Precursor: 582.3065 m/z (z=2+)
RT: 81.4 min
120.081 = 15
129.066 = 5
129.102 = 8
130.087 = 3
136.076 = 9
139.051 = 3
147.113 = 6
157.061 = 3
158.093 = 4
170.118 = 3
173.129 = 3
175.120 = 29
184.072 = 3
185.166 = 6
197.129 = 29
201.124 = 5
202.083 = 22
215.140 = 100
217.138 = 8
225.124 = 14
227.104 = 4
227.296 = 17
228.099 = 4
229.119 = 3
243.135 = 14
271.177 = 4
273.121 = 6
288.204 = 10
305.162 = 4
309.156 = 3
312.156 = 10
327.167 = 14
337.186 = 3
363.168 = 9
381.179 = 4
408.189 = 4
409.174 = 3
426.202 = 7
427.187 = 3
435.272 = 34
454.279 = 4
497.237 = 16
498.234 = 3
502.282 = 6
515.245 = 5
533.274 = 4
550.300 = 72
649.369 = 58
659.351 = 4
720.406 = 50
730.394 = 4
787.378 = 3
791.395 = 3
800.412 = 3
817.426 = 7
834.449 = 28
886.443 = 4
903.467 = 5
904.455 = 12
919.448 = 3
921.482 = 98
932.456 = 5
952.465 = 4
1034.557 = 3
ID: ELSNAVDFLR [0.99]
Modifications: none
Bond coverage: 9 of 9
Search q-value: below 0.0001
Residues the ladder does not order: none
Peak identities: immonium F (120.081) | y1-NH3 (158.093) | int LS-CO (173.129) | y1 (175.120) | int SN-H2O (184.072) | int LS (201.124) | int SN (202.083) | a2 (215.140) | b2-H2O (225.124) | b2 (243.135) | y2-NH3 (271.177) | int SNA (273.121) | y2 (288.204) | b3-H2O (312.156) | b4-H2O (426.202) | b4-NH3 (427.187) | y3 (435.272) | b5-H2O (497.237) | b5 (515.245) | y4-NH3 (533.274) | y4 (550.300) | y5 (649.369) | y6 (720.406) | y7-NH3 (817.426) | y7 (834.449) | y8-H2O (903.467) | y8-NH3 (904.455) | y8 (921.482) | y9 (1034.557)

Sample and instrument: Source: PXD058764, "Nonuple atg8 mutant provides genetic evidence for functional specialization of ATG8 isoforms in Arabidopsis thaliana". The sample analysed here came from Arabidopsis thaliana. Sample conditions: strain: Col-0; material: seedlings, 7-day-old; extract: streptavidin pull-down of biotinylated proteins, on-bead trypsin digest. Digestion: trypsin. The peptide ions were fragmented by HCD; the mass spectrometer was Orbitrap Exploris 480.